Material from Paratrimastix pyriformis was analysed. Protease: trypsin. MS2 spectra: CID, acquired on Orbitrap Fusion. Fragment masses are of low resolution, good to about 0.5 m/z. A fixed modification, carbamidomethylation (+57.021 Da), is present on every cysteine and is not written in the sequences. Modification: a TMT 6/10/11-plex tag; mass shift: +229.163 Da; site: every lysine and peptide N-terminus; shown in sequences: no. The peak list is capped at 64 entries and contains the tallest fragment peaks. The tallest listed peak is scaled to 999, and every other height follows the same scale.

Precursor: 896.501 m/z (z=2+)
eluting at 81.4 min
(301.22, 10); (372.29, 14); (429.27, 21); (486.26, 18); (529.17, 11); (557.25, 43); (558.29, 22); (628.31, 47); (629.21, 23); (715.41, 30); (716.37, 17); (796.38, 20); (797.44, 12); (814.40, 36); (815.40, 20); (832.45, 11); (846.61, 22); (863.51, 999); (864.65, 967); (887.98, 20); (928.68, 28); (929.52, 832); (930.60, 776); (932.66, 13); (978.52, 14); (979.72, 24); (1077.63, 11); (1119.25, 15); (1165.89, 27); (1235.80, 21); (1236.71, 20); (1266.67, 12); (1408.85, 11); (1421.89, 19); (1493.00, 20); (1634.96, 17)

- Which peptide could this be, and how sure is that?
  AAGGAASVDPPAAAAPLR (prob. 99%)

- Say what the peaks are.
  y9: 863.51
y13: 1235.80
b1: 301.22
b2: 372.29
b3: 429.27
b4: 486.26
b5: 557.25
b6: 628.31
b7: 715.41
b8: 814.40
b9: 929.52
y9-17: 846.61
b8-18: 796.38
b6+i: 629.21
b7+i: 716.37
b8+i: 815.40
y13+i: 1236.71

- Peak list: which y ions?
  y9 and y13.